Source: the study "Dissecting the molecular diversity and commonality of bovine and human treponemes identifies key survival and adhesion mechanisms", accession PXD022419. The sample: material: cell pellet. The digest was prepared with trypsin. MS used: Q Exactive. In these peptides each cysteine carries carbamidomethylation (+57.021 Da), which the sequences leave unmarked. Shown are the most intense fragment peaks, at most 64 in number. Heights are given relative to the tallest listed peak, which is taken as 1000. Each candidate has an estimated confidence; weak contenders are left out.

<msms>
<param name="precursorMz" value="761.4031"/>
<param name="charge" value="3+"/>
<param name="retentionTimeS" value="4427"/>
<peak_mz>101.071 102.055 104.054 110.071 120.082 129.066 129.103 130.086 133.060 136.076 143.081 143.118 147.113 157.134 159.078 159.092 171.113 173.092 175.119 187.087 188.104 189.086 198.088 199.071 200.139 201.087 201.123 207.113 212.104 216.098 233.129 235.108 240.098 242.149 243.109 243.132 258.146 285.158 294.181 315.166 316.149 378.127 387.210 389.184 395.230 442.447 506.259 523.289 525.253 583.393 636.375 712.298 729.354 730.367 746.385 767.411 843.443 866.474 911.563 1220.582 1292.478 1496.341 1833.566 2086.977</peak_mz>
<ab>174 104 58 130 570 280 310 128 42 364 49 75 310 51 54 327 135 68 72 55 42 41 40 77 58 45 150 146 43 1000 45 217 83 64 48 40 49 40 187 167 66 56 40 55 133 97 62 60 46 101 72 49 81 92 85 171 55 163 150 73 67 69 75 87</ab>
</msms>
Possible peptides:
  FGLNTGGVLAAEQSAVMIQTFK: good
Formula: C102H164N26O31S; Calculated mass: 2281.1777 Da; Precursor mass error: +4.3 ppm; Matched intensity: 51%; Backbone bonds with an ion: 8 of 21; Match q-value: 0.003; Measured neutral mass: 2281.187 Da
Assigned peaks: 216.098: int(TGG), 120.082: Imm-F, 129.103: y1-18, 147.113: y1, 294.181: y2, 101.071: Imm-Q, 767.411: y6, 315.166: int(TGGV), 866.474: y7, 395.230: y3, 130.086: y1-17, 102.055: Imm-E, 746.385: b8, 729.354: b8-17, 636.375: y5, 506.259: y4-17, 523.289: y4, 104.054: Imm-M, 389.184: int(SAVM), 187.087: b2-18, 258.146: int(SAV), 198.088: int(TGG-18), 285.158: int(GLN)